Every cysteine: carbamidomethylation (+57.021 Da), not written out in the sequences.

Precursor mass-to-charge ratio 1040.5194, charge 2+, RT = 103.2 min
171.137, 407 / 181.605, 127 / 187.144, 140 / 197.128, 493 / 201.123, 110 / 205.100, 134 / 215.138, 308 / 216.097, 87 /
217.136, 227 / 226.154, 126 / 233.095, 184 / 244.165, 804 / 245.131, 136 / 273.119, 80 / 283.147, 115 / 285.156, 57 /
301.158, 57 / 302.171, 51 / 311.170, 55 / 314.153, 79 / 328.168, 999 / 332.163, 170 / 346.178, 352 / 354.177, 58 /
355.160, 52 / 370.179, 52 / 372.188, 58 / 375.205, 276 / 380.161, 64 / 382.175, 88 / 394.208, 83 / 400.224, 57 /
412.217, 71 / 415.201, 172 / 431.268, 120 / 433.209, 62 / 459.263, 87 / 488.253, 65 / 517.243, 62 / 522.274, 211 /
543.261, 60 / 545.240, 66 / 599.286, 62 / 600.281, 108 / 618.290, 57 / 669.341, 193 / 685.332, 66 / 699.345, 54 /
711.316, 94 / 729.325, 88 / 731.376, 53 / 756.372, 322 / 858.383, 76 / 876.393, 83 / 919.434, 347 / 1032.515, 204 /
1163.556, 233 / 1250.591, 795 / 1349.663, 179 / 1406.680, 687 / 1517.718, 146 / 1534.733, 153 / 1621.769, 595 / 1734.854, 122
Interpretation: ITMLSQGVSMLYSFFMPK
Confidence: 99%
Mods: none; Formula: C96H150N20O25S3; Monoisotopic mass: 2079.0243 Da; Precursor mass error: -0.0 ppm; Explained intensity: 81%; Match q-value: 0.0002; From protein: E1 ubiquitin-activating enzyme (Uba1, Q8T0L3); Residues: 1120-1137; Order not shown by the fragments: I1-T2, P17-K18
What each peak is: 187.144 is a2, 197.128 is b2-H2O, 201.123 is int. LS, 205.100 is int. TM-CO, 215.138 is b2, 216.097 is int. SQ, 217.136 is int. ML-CO, 226.154 is y2-H2O, 233.095 is int. TM, 244.165 is y2, 245.131 is int. ML, 273.119 is int. SQG, 285.156 is int. QGV, 314.153 is int. MLS-H2O, 328.168 is b3-H2O, 332.163 is int. MLS, 346.178 is b3, 372.188 is int. SQGV, 375.205 is y3, 382.175 is int. SFF, 431.268 is a4, 433.209 is int. TMLS, 459.263 is b4, 522.274 is y4, 545.240 is int. YSFF, 669.341 is y5, 731.376 is b7, 756.372 is y6, 919.434 is y7, 1032.515 is y8, 1163.556 is y9, 1250.591 is y10, 1349.663 is y11, 1406.680 is y12, 1517.718 is y13-NH3, 1534.733 is y13, 1621.769 is y14, 1734.854 is y15

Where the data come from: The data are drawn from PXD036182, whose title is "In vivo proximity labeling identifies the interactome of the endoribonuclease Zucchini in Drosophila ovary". The sample under study is from Drosophila melanogaster. Sample conditions: material: ovary; extract: streptavidin-enriched biotinylated peptides. Protease for the digest: trypsin. The mass spectrometer used was Orbitrap Eclipse, with HCD as the fragmentation method.